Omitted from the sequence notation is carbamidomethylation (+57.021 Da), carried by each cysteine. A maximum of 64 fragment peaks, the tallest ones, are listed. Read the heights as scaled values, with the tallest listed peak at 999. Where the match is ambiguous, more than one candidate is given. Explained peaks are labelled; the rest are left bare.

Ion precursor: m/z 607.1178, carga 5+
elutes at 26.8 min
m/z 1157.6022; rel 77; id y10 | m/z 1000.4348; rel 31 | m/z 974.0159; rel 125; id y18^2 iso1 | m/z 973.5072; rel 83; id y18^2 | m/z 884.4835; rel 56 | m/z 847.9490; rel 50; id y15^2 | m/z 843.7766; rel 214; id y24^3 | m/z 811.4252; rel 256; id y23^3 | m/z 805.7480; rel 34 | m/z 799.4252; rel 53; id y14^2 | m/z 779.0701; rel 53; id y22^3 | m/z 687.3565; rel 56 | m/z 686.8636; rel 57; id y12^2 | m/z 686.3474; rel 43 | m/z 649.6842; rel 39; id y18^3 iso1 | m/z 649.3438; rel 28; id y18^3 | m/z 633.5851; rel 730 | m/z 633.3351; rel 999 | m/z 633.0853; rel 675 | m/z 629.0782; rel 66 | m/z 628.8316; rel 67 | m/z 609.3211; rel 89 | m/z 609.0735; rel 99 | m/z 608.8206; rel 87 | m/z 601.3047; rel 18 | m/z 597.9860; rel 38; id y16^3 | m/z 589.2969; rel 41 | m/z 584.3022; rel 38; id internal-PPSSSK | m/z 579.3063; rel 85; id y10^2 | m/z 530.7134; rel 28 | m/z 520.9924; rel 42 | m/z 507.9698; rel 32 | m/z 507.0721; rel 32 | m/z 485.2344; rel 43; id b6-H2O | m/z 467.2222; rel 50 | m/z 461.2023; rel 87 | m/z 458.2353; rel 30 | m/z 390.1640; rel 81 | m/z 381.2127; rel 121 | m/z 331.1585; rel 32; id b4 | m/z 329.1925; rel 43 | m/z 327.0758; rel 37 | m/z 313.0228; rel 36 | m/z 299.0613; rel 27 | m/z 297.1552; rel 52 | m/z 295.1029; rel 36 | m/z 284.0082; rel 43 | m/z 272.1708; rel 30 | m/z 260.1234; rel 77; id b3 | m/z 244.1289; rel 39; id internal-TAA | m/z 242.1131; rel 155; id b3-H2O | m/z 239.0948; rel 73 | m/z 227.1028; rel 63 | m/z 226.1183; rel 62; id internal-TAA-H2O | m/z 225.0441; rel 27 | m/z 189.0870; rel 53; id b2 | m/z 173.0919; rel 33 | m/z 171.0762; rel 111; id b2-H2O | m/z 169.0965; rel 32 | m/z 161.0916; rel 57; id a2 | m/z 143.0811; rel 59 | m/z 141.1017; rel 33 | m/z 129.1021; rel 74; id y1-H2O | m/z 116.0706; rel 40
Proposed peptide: STAATAPPSSSKPGPPPQSKPNSSFRPPQK (0.90)
Molecular formula: C132H211N39O43 | Error: +0.1 ppm | Bond coverage: 12 of 29 | Protein match: Serine/threonine-protein kinase PAK 6 (PAK6, Q9NQU5) | Precursor neutral mass: 3030.553 Da | Order not shown by the fragments: S1-T2, T5-A6, S9-K12, P13-G14, P17-Q18, S19-K20, P21-K30

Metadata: Sample: Homo sapiens. Fragmentation technique: HCD.